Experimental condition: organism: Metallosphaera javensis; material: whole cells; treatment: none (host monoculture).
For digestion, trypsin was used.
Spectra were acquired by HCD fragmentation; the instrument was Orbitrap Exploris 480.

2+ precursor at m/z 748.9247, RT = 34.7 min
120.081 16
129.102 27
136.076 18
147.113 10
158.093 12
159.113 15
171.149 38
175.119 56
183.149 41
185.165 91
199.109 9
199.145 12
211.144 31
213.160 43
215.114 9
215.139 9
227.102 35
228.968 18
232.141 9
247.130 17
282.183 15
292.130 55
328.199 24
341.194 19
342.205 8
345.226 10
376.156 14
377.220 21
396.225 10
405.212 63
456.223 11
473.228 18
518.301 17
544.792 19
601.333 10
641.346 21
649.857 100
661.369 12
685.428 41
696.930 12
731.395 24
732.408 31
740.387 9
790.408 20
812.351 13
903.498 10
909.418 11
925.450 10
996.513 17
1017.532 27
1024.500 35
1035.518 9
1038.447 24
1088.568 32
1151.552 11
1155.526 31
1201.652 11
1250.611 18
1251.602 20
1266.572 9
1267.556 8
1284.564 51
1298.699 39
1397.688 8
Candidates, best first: {"VVPLANLEQETRK": "very high, 99%"}
Formula: C65H113N19O21; Mass error: -0.7 ppm; Explained intensity: 28%; Backbone bonds with an ion: 8 of 12; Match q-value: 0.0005; Measured neutral mass: 1495.835 Da; Order not fixed by the main ion series: Q9-R12
What each peak is: y_1 at 147.11, y_5 at 661.37, y_6 at 790.41, y_7 at 903.50, y_8 at 1017.53, y_9 at 1088.57, y_9(2+) at 544.79, y_10 at 1201.65, y_10(2+) at 601.33, y_11 at 1298.70, y_11(2+) at 649.86, b_2 at 199.15, y_1-H2O at 129.10, y_11-NH3(2+) at 641.35, a_2 at 171.15, internal PLA at 282.18, internal PLAN at 396.23